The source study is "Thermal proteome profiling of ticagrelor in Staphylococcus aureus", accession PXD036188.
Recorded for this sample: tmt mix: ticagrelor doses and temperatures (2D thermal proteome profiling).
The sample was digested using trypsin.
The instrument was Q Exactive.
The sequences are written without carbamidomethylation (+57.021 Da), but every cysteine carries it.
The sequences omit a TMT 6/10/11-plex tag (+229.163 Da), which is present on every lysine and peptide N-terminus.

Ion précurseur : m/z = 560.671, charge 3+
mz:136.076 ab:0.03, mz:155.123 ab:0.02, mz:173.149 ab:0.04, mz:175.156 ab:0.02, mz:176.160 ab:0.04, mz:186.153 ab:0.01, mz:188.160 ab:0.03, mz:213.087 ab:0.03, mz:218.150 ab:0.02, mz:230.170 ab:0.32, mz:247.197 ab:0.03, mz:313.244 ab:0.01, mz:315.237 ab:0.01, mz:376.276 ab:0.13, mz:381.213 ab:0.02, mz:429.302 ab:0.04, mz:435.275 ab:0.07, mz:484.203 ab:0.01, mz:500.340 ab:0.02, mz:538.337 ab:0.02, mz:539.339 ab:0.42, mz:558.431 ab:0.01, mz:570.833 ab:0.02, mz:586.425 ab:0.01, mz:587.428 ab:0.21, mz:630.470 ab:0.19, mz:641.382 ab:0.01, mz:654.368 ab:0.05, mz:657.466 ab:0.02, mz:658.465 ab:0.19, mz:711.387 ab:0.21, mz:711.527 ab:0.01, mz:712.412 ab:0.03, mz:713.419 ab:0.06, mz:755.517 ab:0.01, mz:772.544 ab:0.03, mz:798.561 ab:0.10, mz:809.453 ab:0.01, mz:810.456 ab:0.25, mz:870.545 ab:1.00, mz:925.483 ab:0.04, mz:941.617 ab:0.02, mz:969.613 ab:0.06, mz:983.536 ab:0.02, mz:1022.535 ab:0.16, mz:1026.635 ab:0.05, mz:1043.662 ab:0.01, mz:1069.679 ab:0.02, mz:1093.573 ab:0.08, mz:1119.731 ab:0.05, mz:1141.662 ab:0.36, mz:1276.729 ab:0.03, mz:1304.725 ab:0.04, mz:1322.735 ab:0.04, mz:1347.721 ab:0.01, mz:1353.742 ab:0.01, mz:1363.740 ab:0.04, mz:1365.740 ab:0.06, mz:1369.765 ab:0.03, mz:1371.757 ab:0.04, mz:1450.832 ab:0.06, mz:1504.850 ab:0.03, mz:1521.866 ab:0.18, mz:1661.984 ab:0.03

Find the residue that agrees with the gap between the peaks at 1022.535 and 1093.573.
Gap: 71.038 | Match: alanine (A) | Residue mass: 71.037

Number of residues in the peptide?
Residue count: 9.

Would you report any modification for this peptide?
No reportable modification.

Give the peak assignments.
376.28,y1+
539.34,y2+
654.37,y3+
711.39,y4+
810.46,y5+
925.48,y6+
1022.54,y7+
1093.57,y8+
587.43,b1+
658.47,b2+
755.52,b3+
870.55,b4+
969.61,b5+
1026.64,b6+
1141.66,b7+
1304.73,b8+
630.47,a2+
941.62,a5+
1276.73,a8+
213.09,int PD
484.20,int PDVGD
136.08,Imm-Y
230.17,whole tag

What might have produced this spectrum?
KAPDVGDYK
Conf.: 0.99